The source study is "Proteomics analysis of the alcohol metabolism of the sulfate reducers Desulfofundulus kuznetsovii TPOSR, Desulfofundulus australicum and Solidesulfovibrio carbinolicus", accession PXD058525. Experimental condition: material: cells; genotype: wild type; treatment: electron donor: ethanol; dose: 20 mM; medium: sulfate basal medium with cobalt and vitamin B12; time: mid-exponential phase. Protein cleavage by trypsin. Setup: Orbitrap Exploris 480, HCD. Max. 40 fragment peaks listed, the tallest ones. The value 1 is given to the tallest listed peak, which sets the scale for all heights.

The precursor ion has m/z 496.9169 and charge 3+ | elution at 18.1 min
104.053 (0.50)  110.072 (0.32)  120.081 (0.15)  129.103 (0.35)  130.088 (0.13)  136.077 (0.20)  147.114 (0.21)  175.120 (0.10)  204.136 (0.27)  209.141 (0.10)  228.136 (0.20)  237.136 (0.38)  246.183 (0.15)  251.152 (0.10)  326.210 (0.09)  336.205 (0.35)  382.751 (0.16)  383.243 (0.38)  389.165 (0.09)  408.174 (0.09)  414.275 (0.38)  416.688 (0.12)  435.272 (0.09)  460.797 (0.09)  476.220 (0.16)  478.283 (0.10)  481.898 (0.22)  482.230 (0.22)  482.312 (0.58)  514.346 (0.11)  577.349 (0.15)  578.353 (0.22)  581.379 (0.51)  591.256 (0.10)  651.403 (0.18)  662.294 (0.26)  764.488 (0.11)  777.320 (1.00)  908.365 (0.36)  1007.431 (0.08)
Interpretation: ADRFGDDMVVHVK
Conf.: 99%
Close rivals: none close
Formula: C64H101N19O20S
Error: +6.6 ppm
Matched intensity: 64%
Protein match: ABC transporter substrate-binding protein (C3Y92_03725, A0A4P6HKJ3)
Residues: 185-197
Measured neutral mass: 1487.729 Da
Stretches of unproven order: A1-D6
Interpreted peaks: M immonium at 104.053, H immonium at 110.072, F immonium at 120.081, y1-H2O at 129.103, y1-NH3 at 130.088, y1 at 147.114, VH-CO internal at 209.141, VH internal at 237.136, y2 at 246.183, VVH internal at 336.205, y3 at 383.243, b7^2 at 389.165, VVHV internal at 435.272, y4 at 482.312, y5 at 581.379, b6 at 662.294, b7 at 777.320, b8 at 908.365, b9 at 1007.431
Likely also present: AGVLHVPLGK, 2+, precursor 495.81. Ions: y2 at 204.136, b3 at 228.136, y4 at 414.275, b5 at 478.283, b6 at 577.349